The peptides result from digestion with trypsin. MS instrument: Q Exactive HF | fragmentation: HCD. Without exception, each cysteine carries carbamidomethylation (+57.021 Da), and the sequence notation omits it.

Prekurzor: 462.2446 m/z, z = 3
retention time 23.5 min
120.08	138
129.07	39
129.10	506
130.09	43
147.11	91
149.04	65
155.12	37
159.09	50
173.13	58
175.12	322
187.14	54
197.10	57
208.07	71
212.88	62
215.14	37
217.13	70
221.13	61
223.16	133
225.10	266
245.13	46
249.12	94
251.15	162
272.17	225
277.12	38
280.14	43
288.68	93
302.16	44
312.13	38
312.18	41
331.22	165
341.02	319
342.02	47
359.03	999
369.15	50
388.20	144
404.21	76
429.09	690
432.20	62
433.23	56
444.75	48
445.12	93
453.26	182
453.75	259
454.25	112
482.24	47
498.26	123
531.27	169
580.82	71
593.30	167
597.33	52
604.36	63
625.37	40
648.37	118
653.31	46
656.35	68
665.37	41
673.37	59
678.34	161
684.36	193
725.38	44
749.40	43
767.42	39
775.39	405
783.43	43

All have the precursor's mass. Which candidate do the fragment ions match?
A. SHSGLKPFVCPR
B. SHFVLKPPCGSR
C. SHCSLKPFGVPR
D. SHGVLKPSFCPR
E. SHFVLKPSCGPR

SHSGLKPFVCPR, choice A.

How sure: secure
Fragment assignments: y1 at 175.12, y2 at 272.17, y4 at 531.27, y5 at 678.34, y6 at 775.39, y6^2 at 388.20, y10^2 at 580.82, y11^3 at 433.23, b2 at 225.10, b3 at 312.13, b4 at 369.15, b5 at 482.24, b6-NH3 at 593.30, a2 at 197.10, imm. F at 120.08